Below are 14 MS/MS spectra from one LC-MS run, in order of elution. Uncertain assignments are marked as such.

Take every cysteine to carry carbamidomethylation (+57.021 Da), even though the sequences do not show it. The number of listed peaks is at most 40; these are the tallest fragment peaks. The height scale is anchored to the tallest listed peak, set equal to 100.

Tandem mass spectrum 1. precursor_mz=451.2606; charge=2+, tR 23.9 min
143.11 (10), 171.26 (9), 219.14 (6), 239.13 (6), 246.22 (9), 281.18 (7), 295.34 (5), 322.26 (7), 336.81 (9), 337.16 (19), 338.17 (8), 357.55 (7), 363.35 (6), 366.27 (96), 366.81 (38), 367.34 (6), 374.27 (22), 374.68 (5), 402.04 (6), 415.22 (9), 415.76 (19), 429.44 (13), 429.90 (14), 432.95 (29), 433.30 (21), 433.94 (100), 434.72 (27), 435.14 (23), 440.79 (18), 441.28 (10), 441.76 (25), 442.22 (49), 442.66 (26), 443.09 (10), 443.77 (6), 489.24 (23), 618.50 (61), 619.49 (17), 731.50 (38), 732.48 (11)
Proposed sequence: GLLEDKAR, 99%
Fragment annotation:
ion	m/z
y6++	366.27
y5	618.50
prec-H2O++	442.22
y6	731.50
y4	489.24
y3	374.27
y5 isotope	619.49
y6 isotope	732.48
a2	143.11
y2	246.22
b2	171.26

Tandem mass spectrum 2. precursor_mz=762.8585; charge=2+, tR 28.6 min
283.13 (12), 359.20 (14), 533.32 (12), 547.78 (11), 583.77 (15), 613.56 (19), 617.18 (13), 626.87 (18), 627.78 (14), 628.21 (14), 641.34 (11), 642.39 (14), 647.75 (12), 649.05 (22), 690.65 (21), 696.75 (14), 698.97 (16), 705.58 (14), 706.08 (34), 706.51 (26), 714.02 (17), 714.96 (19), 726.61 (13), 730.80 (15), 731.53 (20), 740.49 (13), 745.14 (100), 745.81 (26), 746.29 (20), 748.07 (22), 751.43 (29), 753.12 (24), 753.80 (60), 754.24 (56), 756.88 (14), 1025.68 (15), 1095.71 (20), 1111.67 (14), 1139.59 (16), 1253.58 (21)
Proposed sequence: SNNVFQGSSSSASPR, 90%
Fragment annotation:
ion	m/z
prec-H2O++	753.80
b6	690.65
b13	1253.58
b11	1095.71
y3	359.20

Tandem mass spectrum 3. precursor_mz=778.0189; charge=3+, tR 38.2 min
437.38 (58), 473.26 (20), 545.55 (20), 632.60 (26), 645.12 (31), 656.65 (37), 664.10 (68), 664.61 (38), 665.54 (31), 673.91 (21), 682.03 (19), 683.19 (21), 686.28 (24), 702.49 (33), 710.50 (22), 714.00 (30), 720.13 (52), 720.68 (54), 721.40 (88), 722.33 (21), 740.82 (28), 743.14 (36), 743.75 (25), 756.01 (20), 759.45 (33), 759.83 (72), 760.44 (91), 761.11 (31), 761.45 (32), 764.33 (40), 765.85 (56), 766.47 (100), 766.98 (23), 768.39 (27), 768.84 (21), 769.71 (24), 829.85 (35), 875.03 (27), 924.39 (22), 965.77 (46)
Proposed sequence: ALAESLASENSSM[Oxidation]TDTYNQQR, 90%
Fragment annotation:
ion	m/z
y7	924.39
y11++	673.91

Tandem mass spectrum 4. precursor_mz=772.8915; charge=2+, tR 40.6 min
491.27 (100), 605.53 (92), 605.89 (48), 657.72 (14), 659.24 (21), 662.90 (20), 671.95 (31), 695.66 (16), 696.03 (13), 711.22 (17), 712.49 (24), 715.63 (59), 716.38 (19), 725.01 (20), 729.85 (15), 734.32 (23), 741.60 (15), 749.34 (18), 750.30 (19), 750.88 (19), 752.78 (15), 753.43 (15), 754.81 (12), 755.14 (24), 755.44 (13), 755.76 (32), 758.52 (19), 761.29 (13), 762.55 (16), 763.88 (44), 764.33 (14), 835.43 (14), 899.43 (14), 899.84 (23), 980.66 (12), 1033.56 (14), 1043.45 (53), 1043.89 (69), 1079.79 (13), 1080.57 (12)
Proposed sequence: YGDIDRITVYSSR, 90%
Fragment annotation:
ion	m/z
y8++	491.27
y10++	605.53
prec-H2O++	763.88
y6	712.49
y11++	662.90
b9	1033.56

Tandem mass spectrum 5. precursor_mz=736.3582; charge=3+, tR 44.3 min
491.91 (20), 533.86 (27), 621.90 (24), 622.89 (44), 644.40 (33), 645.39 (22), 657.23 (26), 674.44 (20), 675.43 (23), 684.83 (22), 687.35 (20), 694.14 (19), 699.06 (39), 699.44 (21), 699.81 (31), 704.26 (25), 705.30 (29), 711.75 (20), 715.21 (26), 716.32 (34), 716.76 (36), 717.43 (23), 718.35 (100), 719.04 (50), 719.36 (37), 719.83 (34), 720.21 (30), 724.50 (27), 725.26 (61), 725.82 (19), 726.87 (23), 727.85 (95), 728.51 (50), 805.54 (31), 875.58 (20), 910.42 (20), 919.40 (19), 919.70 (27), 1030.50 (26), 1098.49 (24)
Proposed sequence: KLQNPNDPSFFNCDAALQK, 90%
Fragment annotation:
ion	m/z
y7	805.54
y16++	919.70
y9++	533.86
y12++	699.44
b16++ or y16-H2O++	910.42
y8	919.40

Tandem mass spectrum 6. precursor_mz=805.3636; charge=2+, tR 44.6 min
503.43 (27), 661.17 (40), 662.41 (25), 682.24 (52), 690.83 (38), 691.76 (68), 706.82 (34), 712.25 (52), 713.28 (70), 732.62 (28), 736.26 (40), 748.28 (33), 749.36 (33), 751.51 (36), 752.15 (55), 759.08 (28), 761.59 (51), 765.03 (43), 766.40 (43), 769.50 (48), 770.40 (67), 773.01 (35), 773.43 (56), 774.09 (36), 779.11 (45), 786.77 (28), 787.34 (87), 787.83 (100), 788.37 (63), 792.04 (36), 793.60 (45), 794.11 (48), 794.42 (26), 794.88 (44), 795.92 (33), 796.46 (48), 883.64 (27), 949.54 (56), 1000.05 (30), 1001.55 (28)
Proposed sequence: CSSPNDPTTFLDQK, 90%
Fragment annotation:
ion	m/z
y8	949.54
prec-H2O++	796.46
b6	661.17
y6	751.51
y4	503.43

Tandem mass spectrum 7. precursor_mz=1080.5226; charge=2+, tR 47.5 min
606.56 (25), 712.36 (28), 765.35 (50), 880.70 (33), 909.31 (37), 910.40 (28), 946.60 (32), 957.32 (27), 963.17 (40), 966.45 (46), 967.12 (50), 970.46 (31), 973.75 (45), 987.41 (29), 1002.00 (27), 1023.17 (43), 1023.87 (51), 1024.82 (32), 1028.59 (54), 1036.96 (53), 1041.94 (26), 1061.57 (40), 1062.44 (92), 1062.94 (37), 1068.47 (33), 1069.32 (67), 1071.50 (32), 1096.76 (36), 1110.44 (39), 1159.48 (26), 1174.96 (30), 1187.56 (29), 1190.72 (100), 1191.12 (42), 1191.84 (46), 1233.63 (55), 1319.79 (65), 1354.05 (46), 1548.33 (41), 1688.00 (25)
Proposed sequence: SYGSMDSLEPSKLFAEKDR, 60%
Fragment annotation:
ion	m/z
y10	1190.72
y11	1319.79
y18++	1036.96
y6	765.35
prec-H2O++	1071.50
b9	970.46

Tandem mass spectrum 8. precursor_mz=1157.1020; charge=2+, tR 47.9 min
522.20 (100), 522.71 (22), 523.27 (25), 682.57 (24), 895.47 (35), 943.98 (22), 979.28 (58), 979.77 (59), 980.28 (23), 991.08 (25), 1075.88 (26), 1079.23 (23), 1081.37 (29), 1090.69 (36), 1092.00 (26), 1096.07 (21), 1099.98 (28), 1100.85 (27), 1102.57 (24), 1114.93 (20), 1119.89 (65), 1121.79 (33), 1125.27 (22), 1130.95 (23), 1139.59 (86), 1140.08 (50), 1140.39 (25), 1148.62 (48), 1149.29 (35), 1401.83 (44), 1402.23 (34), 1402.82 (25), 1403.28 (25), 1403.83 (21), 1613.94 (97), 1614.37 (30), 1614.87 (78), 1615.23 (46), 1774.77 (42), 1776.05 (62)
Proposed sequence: QLDASGKPDSFTGKFLVPSYR, 90%
Fragment annotation:
ion	m/z
y4	522.20
y14	1613.94
y18++	979.28
y12	1401.83
b9-NH3	895.47
b7-H2O	682.57
y17++	943.98

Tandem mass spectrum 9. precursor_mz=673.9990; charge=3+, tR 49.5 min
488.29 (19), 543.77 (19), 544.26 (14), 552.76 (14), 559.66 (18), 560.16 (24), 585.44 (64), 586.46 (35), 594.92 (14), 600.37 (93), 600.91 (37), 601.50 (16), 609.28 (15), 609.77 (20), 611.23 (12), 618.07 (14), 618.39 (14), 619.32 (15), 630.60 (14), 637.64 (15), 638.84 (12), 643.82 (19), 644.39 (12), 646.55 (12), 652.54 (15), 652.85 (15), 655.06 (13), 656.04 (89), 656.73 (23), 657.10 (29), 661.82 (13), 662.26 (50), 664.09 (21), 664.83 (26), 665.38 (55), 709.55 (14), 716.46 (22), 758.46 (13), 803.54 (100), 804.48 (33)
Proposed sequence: TSNNASSLGGQSISMPEALR, 90%
Fragment annotation:
ion	m/z
y7	803.54
b13-H2O++	600.37
y5	585.44
b7	662.26
y7 isotope	804.48
y6	716.46
b5 or y4	488.29
b14++	652.85
y11++	594.92

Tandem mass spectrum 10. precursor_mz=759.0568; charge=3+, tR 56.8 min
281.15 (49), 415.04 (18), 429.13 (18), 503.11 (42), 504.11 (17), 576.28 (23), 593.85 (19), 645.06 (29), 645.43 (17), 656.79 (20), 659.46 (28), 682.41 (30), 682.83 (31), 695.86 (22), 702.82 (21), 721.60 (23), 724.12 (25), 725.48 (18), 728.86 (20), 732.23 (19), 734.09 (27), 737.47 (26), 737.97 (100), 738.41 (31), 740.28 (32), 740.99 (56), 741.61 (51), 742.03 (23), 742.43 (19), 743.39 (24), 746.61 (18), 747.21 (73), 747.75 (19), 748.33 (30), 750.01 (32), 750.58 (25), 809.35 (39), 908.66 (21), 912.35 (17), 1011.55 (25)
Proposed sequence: SGNRAPVDDVIDKVVSM[Oxidation]GFPR, 90%
Fragment annotation:
ion	m/z
y7	809.35
y13++	740.28
y12++	682.83
b14++	734.09
b10	1011.55
y10++	576.28
y8	908.66
b9	912.35

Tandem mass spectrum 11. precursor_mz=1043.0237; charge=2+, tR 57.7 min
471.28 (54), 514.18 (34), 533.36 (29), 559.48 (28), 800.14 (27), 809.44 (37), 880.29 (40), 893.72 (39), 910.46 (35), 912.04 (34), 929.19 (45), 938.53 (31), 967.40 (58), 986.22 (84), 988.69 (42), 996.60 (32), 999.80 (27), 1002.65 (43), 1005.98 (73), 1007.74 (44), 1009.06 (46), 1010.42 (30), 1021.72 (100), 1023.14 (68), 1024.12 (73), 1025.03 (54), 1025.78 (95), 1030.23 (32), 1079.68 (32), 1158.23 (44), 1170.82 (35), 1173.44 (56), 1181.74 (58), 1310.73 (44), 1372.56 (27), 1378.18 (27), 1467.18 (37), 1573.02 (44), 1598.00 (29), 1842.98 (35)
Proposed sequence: AGEAAIVYEHGADIEALMPK, 90%
Fragment annotation:
ion	m/z
y11	1181.74
y14	1573.02
y12	1310.73
y19++	1007.74
b16	1598.00
y5	559.48

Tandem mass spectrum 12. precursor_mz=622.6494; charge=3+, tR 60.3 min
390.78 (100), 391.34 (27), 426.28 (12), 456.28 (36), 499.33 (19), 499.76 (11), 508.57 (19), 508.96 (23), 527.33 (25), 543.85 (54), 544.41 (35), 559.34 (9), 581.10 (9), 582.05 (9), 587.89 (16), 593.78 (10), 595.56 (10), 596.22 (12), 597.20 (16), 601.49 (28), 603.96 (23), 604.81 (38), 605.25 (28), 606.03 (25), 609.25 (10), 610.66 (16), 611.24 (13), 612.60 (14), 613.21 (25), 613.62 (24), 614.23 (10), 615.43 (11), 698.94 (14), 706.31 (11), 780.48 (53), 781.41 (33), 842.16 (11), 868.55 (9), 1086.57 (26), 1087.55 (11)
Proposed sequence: NGQWEWTLAPGVAPSPR, 90%
Fragment annotation:
ion	m/z
y8++	390.78
b9++	543.85
y8	780.48
y4	456.28
y8 isotope	781.41
b9	1086.57
y5	527.33
b8-H2O++	499.33
b8++	508.57
b5-H2O	597.20
y9++	426.28
b5	615.43
b9 isotope	1087.55
b13++	706.31

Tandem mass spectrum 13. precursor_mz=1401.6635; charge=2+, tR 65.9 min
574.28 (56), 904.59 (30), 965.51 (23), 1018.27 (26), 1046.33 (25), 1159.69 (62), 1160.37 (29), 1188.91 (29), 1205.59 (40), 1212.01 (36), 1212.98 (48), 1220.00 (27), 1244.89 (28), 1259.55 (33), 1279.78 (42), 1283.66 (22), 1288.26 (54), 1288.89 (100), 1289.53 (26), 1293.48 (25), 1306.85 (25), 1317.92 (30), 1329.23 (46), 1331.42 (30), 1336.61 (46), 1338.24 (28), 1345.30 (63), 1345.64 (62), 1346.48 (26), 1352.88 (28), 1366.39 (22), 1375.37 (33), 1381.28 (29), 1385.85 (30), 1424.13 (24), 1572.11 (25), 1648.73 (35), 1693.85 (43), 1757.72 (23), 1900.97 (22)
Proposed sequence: AYNSNGLGFGDGYVEVLAATQTPGESGK, 60%; else PEAYLFQKFLDFDESSYNNYRR, 15%
Fragment annotation for the leading candidate:
ion	m/z
y12	1159.69
y6	574.28
y9	904.59
y11	1046.33
y27++	1366.39

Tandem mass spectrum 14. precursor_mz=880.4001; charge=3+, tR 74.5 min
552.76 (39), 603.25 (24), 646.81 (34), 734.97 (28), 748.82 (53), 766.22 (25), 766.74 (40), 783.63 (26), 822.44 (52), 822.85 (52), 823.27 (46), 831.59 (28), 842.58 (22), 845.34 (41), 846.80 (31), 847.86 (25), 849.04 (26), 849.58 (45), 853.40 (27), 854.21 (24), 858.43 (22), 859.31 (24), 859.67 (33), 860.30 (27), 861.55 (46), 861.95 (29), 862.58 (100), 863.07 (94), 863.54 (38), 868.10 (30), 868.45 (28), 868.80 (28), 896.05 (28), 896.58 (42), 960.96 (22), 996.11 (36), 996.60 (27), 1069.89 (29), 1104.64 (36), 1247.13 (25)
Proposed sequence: SADDIFAEFFGFSTPFGGGGGGTGGQR, 90%
Fragment annotation:
ion	m/z
y17++	748.82
y18++	822.85
b8	849.58
y13++	552.76
y13	1104.64
y21++	996.11
y15++	646.81
y22++	1069.89
b8-H2O	831.59
y19++	896.05
y11	860.30
b9	996.60
y14++	603.25
y11-H2O	842.58

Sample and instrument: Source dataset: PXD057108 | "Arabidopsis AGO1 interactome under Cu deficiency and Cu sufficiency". Organism(s): Arabidopsis thaliana. The sample: strain: Col-0; material: seedlings; time: 12 days growth; extract: Strep-Tactin affinity purification of TST-AGO1 complexes. Peptides were produced with trypsin as the protease. Recorded with CID fragmentation (instrument: Orbitrap Fusion). MS2 resolution: low (0.5 m/z tolerance).